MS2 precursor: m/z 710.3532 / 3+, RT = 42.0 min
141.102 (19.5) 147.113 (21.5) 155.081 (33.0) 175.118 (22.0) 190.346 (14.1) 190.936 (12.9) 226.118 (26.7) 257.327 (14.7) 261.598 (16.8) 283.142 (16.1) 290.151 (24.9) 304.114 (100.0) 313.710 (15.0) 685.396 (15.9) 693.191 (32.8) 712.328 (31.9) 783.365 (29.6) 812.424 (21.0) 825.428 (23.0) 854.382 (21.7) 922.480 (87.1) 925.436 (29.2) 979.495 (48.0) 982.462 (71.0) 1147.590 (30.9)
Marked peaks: y1 (175.118); y7 (825.428); y8 (922.480); y9 (979.495); y11 (1147.590); b6 (712.328); b7 (783.365); b9 (925.436); b10 (982.462); GP internal (155.081); AGP internal (226.118); GPAG internal (283.142)
Proposed sequence: REEEPAAAAGPAGPGPYGYIR
Est. probability: 0.90
Other contenders: none
Molecular formula: C94H141N27O30; Theoretical neutral mass: 2128.0338 Da; Error: +1.9 ppm; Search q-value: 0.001

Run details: The sample is from Bos taurus. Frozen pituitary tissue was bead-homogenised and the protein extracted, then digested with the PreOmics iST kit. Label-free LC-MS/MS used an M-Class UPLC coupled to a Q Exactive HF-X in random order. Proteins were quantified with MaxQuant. The sample: material: anterior pituitary; time: 21 weeks of age. Peptides were produced with trypsin as the protease. Note that fragmentation was by HCD.